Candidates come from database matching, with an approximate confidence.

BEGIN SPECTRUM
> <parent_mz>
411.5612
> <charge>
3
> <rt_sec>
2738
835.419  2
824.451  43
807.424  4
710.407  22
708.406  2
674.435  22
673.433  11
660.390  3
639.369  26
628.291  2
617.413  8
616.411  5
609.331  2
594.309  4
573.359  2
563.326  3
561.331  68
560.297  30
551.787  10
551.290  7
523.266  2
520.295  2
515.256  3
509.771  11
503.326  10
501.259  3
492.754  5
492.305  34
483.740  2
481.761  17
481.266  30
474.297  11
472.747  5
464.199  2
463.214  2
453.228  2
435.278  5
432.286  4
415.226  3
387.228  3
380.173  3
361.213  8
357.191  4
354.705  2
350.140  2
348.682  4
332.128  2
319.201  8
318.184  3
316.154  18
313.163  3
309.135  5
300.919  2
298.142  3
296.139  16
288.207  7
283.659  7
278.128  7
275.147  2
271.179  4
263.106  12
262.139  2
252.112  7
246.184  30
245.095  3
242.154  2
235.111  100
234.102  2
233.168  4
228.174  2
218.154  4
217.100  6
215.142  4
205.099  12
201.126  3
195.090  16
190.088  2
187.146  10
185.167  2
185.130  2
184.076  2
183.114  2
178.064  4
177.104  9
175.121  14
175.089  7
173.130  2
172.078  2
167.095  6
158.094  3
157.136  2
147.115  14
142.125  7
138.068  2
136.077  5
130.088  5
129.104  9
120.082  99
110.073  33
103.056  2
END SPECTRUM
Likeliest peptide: ITGHNAFGFLR (99%)
Mods: none | Calculated monoisotopic mass: 1231.6462 Da | Error: +12.6 ppm | Matched intensity: 38% | Measured neutral mass: 1231.662 Da
Annotated peaks:
110.073 → immonium H
120.082 → immonium F
158.094 → y1-NH3
175.121 → y1
187.146 → a2
215.142 → b2
262.139 → b5 2+
271.179 → y2-NH3
278.128 → int. TGH-H2O
288.207 → y2
296.139 → int. TGH
309.135 → int. GHN
380.173 → int. GHNA
435.278 → y3
472.747 → y8-NH3 2+
501.259 → y9-NH3 2+
509.771 → y9 2+
523.266 → b5
551.290 → y10-H2O 2+
551.787 → y10-NH3 2+
560.297 → y10 2+
594.309 → b6
639.369 → y5
710.407 → y6
807.424 → y7-NH3
824.451 → y7
Probable second peptide in the scan: FGLAITAK [z=2] - y1 147.115, b2 205.099, y2 218.154, b3 318.184, y3 319.201, y4 432.286, y5 503.326, y6 616.411, y7 673.433

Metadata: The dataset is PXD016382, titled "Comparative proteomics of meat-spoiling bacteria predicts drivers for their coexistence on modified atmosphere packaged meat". Experimental condition: material: bacterial cells; medium: meat simulation medium; time: exponential growth phase. Enzyme used for proteolysis: trypsin. Instrument: Q Exactive HF-X; fragmentation: HCD.